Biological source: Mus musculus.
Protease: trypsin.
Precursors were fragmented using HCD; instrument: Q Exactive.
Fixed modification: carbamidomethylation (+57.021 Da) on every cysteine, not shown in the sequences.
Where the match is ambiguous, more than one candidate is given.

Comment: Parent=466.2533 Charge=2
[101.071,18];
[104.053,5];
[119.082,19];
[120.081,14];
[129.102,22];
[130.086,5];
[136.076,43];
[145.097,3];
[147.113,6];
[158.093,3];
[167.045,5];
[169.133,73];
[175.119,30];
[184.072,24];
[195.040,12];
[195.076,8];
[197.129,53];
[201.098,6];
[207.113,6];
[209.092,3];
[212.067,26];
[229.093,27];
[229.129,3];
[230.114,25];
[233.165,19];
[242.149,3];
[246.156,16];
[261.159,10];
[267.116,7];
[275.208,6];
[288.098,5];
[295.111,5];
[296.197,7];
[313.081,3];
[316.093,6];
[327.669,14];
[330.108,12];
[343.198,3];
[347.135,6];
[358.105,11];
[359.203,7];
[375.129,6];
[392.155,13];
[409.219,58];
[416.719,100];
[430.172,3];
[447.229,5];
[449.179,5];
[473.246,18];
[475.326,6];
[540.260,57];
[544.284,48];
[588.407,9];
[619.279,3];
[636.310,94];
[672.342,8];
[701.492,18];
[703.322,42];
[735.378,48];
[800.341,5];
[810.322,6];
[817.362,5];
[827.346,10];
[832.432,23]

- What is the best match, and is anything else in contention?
  - VPVYNSPR (secure)

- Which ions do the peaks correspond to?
  416.719 y(7)^2 | 636.310 y(5) | 169.133 a(2) | 197.129 b(2) | 735.378 y(6) | 136.076 Imm-Y | 175.119 y(1) | 832.432 y(7) | 473.246 y(4) | 296.197 b(3) | 359.203 y(3) | 158.093 y(1)-NH3 | 619.279 y(5)-NH3
Another precursor seems to contribute: NNYMYAR, 2+, precursor 466.21. Ions: 229.093 b(2) | 246.156 y(2) | 392.155 b(3) | 409.219 y(3) | 540.260 y(4) | 703.322 y(5) | 817.362 y(6)